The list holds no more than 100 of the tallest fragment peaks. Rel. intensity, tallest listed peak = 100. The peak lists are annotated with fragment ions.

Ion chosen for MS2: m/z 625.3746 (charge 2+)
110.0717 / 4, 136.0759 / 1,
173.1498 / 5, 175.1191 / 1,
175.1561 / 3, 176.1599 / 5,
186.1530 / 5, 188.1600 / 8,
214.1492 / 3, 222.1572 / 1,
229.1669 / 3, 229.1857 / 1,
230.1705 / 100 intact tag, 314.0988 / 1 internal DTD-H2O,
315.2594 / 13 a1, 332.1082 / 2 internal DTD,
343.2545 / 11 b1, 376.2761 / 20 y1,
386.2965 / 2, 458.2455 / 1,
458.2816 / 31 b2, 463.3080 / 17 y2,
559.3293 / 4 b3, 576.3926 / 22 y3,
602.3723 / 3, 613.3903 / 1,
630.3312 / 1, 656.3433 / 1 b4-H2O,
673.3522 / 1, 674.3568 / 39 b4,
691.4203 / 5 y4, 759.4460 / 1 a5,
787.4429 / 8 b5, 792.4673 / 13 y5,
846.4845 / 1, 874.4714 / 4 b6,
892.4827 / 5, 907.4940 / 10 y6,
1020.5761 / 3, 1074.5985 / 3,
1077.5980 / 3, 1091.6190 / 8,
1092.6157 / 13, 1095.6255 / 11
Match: [TMT6plex]-IDTDLSK[TMT6plex] [confident, 99%]
Elemental formula: C49[13C]8H98N10[15N]2O18
Theoretical neutral mass: 1248.7331 Da
Matched intensity: 76%
Protein: Succinate dehydrogenase [ubiquinone] iron-sulfur subunit, mitochondrial (Sdhb, Q9CQA3)
Residues: 119-125
Residues whose order the peaks leave open: none

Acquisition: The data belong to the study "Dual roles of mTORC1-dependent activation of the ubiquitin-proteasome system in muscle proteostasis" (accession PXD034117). Sample origin: Mus musculus. Sample details: material: skeletal muscle. Digestion: trypsin. The instrument used was Q Exactive HF.